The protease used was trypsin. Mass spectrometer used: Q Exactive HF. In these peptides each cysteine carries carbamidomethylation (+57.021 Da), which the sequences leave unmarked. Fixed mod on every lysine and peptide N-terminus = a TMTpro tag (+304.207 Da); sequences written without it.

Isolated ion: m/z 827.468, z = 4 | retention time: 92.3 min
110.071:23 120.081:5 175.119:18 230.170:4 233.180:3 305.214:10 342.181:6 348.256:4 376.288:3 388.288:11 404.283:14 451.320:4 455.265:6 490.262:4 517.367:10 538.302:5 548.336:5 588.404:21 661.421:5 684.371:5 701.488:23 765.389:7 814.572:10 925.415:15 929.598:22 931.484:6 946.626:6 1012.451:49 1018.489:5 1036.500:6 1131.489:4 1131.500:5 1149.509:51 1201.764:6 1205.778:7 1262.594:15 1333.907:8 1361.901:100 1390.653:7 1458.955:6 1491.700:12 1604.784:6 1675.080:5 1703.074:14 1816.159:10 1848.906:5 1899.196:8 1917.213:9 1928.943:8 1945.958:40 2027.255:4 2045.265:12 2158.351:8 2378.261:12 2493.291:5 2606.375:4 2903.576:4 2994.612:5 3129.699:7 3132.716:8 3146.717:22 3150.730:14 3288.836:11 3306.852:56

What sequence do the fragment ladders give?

The precursor m/z of 827.468 at charge 4+ translates to a neutral mass of 3305.843 Da.

The y-ion series, read from the C-terminus, with a start of 19.018 (water plus a proton):
y1 175.119: +156.101 = R
y? 490.262: +315.143 = residues not identified by this step
y? 765.389: +275.127 = a gap (could be F + Q, in either order)
y? 925.415: +160.026 = C(+57.02)
y? 1012.451: +87.036 = S
y? 1149.509: +137.058 = H
y? 1262.594: +113.085 = L/I
y? 1390.653: +128.059 = Q
y? 1491.700: +101.047 = T
y? 1604.784: +113.084 = L/I
y? 1848.906: +244.122 = a gap (could be F + P, or L/I + M, in either order)
y? 1945.958: +97.052 = P
y? 2378.261: +432.303 = K(+304.21)
y? 2493.291: +115.030 = D
y? 2606.375: +113.084 = L/I
y? 2903.576: +297.201 = residues not identified by this step
End of the y ladder to MH+: 403.27 = V with the terminal +304.21

b series, read from the N-terminus, starting from a proton (1.007):
b1 404.283: +403.276 = V with the terminal +304.21
b2 517.367: +113.084 = L/I
b3 588.404: +71.037 = A
b4 701.488: +113.084 = L/I
b5 814.572: +113.084 = L/I
b6 929.598: +115.026 = D
b7 1361.901: +432.303 = K(+304.21)
b8 1458.955: +97.054 = P
b10 1703.074: +244.119 = a gap (could be F + P, or L/I + M, in either order)
b11 1816.159: +113.085 = L/I
b12 1917.213: +101.054 = T
b13 2045.265: +128.052 = Q
b14 2158.351: +113.086 = L/I

These singly charged ions give only part of the sequence: VLALLDKP<244.119>LTQLHSC<275.127><315.143>R. Each L may be isoleucine.

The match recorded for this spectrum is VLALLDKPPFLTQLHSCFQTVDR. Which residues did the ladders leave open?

- PF: calculated 244.121, observed 244.119
- FQ: calculated 275.127, observed 275.127
- TVD: calculated 315.143, observed 315.143
The peptide's calculated mass is 3305.846 Da.

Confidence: 0.99
Interpreted peaks: 175.119 y_1, 490.262 y_4, 765.389 y_6, 925.415 y_7, 1012.451 y_8, 1149.509 y_9, 1262.594 y_10, 1390.653 y_11, 1491.700 y_12, 1604.784 y_13, 1848.906 y_15, 1945.958 y_16, 2378.261 y_17, 2493.291 y_18, 2606.375 y_19, 2903.576 y_22, 404.283 b_1, 517.367 b_2, 588.404 b_3, 701.488 b_4, 814.572 b_5, 929.598 b_6, 1361.901 b_7, 1458.955 b_8, 1703.074 b_10, 1816.159 b_11, 1917.213 b_12, 2045.265 b_13, 2158.351 b_14, 3132.716 b_22, 1131.500 y_9-H2O, 1928.943 y_16-NH3, 1899.196 b_12-H2O, 2027.255 b_13-H2O, 376.288 a_1, 1333.907 a_7, 1675.080 a_10, 3306.852 prec, 342.181 internal PPF, 455.265 internal PPFL, 548.336 internal DK, 661.421 internal LDK, 684.371 internal PPFLTQ, 110.071 H immonium, 120.081 F immonium, 305.214 intact tag